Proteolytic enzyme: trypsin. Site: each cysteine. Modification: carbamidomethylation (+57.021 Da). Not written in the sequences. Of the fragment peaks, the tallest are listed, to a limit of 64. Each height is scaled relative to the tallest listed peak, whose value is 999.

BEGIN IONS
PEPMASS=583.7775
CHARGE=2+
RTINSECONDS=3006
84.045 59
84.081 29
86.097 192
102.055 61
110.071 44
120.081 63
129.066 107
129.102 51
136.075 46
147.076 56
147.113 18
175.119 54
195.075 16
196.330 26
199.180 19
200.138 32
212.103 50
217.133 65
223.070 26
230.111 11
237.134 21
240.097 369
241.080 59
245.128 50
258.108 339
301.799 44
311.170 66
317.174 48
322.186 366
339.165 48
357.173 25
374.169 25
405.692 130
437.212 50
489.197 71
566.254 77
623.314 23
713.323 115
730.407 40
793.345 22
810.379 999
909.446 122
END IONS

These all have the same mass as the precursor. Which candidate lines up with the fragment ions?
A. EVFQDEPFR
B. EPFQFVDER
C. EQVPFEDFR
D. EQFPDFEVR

C, sequence EQVPFEDFR. Matching the b and y ions to the spectrum gives 2 for A, 2 for B, 10 for C and 3 for D.

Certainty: confident, 99%
Peak identities:
84.045 → imm E-H2O
102.055 → a1
120.081 → imm F
175.119 → y1
217.133 → int(PF-CO)
230.111 → a2
240.097 → b2-H2O
241.080 → b2-NH3
245.128 → int(PF)
258.108 → b2
322.186 → y2
339.165 → b3-H2O
357.173 → b3
374.169 → int(PFE)
405.692 → y6^2+
437.212 → y3
489.197 → int(PFED)
566.254 → y4
713.323 → y5
793.345 → y6-NH3
810.379 → y6
909.446 → y7